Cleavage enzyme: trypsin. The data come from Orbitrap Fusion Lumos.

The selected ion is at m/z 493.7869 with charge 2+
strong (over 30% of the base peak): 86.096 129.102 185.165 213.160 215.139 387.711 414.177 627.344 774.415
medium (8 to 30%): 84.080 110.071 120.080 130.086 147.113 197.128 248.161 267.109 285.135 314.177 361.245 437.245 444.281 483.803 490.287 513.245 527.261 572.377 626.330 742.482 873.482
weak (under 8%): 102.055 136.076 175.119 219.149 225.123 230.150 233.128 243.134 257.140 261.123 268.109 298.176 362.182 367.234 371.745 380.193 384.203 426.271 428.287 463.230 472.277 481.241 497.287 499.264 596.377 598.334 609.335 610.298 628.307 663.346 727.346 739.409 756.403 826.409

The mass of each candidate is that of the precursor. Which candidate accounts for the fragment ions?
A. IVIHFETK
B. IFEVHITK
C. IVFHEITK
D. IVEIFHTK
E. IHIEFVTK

C

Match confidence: 0.99
Fragment assignments:
86.096	imm(L/I)
185.165	a2
774.415	y6
414.177	int(FHE)
215.139	int(IT)
129.102	y1-H2O
627.344	y5
387.711	y6^2+
213.160	b2
147.113	y1
490.287	y4
285.135	int(FH)
437.245	y7^2+
873.482	y7
130.086	y1-NH3
527.261	int(FHEI)
626.330	b5
314.177	y5^2+
120.080	imm(F)
84.080	imm(K-NH3)
248.161	y2
110.071	imm(H)
513.245	int(VFHE)
197.128	int(IT-H2O)
361.245	y3
267.109	int(HE)
380.193	int(HEI)
472.277	y4-H2O
756.403	y6-H2O
225.123	int(EI-H2O)
243.134	int(EI)
257.140	int(FH-CO)
384.203	int(VFH)
609.335	y5-H2O
362.182	int(HEI-H2O)
230.150	y2-H2O
598.334	a5
497.287	b4
739.409	b6
481.241	int(HEIT)
102.055	imm(E)